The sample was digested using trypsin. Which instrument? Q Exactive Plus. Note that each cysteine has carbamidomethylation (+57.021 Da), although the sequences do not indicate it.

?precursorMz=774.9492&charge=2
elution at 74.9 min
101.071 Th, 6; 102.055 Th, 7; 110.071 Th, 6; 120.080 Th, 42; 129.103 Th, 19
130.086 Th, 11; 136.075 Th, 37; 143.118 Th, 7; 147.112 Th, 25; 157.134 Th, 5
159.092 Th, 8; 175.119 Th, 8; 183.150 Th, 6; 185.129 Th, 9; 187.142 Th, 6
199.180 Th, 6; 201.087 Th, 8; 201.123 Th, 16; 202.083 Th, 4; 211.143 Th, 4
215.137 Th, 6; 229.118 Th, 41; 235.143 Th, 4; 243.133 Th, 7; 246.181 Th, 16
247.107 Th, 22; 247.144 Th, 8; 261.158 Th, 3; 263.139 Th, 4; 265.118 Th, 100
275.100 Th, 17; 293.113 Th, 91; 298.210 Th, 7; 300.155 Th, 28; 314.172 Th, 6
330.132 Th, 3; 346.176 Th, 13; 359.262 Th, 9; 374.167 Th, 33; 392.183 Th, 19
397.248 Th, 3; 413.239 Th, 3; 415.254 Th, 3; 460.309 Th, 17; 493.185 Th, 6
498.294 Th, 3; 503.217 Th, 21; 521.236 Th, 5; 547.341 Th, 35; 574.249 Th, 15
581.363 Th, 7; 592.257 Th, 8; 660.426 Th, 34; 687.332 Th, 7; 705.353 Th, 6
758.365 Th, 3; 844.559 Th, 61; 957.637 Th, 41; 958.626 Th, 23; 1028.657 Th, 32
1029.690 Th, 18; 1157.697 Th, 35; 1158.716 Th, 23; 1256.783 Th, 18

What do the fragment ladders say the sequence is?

Precursor neutral mass is 1547.884 Da (m/z 774.9492, charge state 2+).

In the y series, reading runs from the C-terminus and begins at water plus a proton (19.018):
y1 147.112: +128.094 = K
y2 246.181: +99.069 = V
y3 359.262: +113.081 = L/I
y4 460.309: +101.047 = T
y5 547.341: +87.032 = S
y6 660.426: +113.085 = L/I
y8 844.559: +184.133 = possibly A + L/I (order not shown)
y9 957.637: +113.078 = L/I
y10 1028.657: +71.020 = A
y11 1157.697: +129.040 = E
y12 1256.783: +99.086 = V
Whole peptide (MH+) minus the last y ion: 292.11 = possibly E + Y (order not shown)

Reading from the N-terminal end, the b series starts at a proton (1.007):
b2 293.113: +292.106 = possibly E + Y (order not shown)
b3 392.183: +99.070 = V
b5 592.257: +200.074 = possibly A + E (order not shown)
b6 705.353: +113.096 = L/I

These steps get as far as [292.106]VEAL[184.133]LSTLVK, leaving the gaps open. Each L may be isoleucine.

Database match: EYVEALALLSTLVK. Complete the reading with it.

292.106 Da is EY, whose residues add up to 292.106.
184.133 Da is AL, whose residues add up to 184.121.
Whole peptide: calculated 1547.881 Da, measured 1547.884.

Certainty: confident
Annotated peaks:
265.118	a2
293.113	b2
844.559	y8
229.118	internal VE
957.637	y9
136.075	Y immonium
547.341	y5
1157.697	y11
660.426	y6
374.167	b3-H2O
1028.657	y10
300.155	internal VEA
147.112	y1
503.217	b4-H2O
129.103	y1-H2O
392.183	b3
1256.783	y12
275.100	b2-H2O
460.309	y4
201.123	internal LS
246.181	y2
574.249	b5-H2O
130.086	y1-NH3
185.129	internal AL
359.262	y3
592.257	b5
201.087	internal EA
687.332	b6-H2O
298.210	internal LAL
102.055	a1
705.353	b6
314.172	internal EAL
215.137	internal TL
187.142	internal TL-CO
157.134	internal AL-CO
263.139	internal YV
235.143	internal YV-CO
758.365	b7-H2O
415.254	internal LLST
413.239	internal VEAL